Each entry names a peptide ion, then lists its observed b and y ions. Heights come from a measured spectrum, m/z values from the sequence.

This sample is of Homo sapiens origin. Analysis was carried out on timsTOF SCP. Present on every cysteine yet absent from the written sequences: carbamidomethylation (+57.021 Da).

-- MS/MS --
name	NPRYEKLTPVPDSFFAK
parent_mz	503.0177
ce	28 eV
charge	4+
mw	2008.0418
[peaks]
peak(218.150, 57) [y(2)] / peak(365.218, 72) [y(3)] / peak(394.706, 78) [b(6)++] / peak(406.203, 76) [y(7)++] / peak(451.248, 100) [b(7)++] / peak(501.772, 90) [b(8)++] / peak(512.287, 23) [y(4)] / peak(531.267, 48) [b(4)] / peak(550.298, 73) [b(9)++] / peak(599.319, 22) [y(5)]
peak(611.329, 70) [y(11)++] / peak(660.310, 49) [b(5)] / peak(714.346, 49) [y(6)] / peak(788.405, 29) [b(6)] / peak(811.398, 57) [y(7)] / peak(910.467, 69) [y(8)]

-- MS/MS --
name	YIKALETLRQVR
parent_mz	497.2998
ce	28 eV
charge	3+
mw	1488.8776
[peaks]
peak(277.155, 30) [b(2)] / peak(336.219, 54) [y(5)++] / peak(386.743, 26) [y(6)++] / peak(402.246, 25) [y(3)] / peak(405.250, 88) [b(3)] / peak(410.234, 41) [b(7)++] / peak(451.264, 40) [y(7)++] / peak(476.287, 23) [b(4)] / peak(507.806, 28) [y(8)++] / peak(543.325, 100) [y(9)++]
peak(544.827, 36) [b(9)++] / peak(607.372, 66) [y(10)++] / peak(663.914, 40) [y(11)++] / peak(671.431, 17) [y(5)]

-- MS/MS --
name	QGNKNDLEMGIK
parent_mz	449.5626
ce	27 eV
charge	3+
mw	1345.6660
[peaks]
peak(260.197, 77) [y(2)] / peak(317.218, 67) [y(3)] / peak(329.151, 100) [b(6)++] / peak(403.210, 57) [y(7)++] / peak(428.225, 77) [b(4)] / peak(448.259, 97) [y(4)] / peak(460.231, 21) [y(8)++] / peak(524.279, 35) [y(9)++] / peak(577.301, 28) [y(5)] / peak(581.300, 34) [y(10)++]
peak(657.295, 15) [b(6)] / peak(690.385, 47) [y(6)] / peak(805.412, 37) [y(7)] / peak(919.455, 8) [y(8)]

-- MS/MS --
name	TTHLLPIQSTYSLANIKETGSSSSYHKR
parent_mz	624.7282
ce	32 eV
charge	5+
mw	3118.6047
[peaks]
peak(303.214, 50) [y(2)] / peak(340.162, 62) [b(3)] / peak(432.720, 66) [y(7)++] / peak(440.273, 95) [y(3)] / peak(452.766, 36) [b(8)++] / peak(453.246, 84) [b(4)] / peak(496.282, 52) [b(9)++] / peak(555.270, 83) [y(10)++] / peak(566.330, 59) [b(5)] / peak(603.336, 37) [y(4)]
peak(619.792, 60) [y(11)++] / peak(663.382, 46) [b(6)] / peak(683.839, 100) [y(12)++] / peak(690.368, 62) [y(5)] / peak(740.381, 48) [y(13)++] / peak(776.466, 62) [b(7)] / peak(777.400, 33) [y(6)] / peak(797.403, 27) [y(14)++] / peak(832.921, 71) [y(15)++] / peak(864.432, 32) [y(7)]
peak(904.525, 35) [b(8)] / peak(932.979, 28) [y(17)++] / peak(991.557, 40) [b(9)] / peak(1008.486, 60) [y(9)] / peak(1109.533, 35) [y(10)] / peak(1128.597, 19) [b(21)++] / peak(1238.576, 7) [y(11)]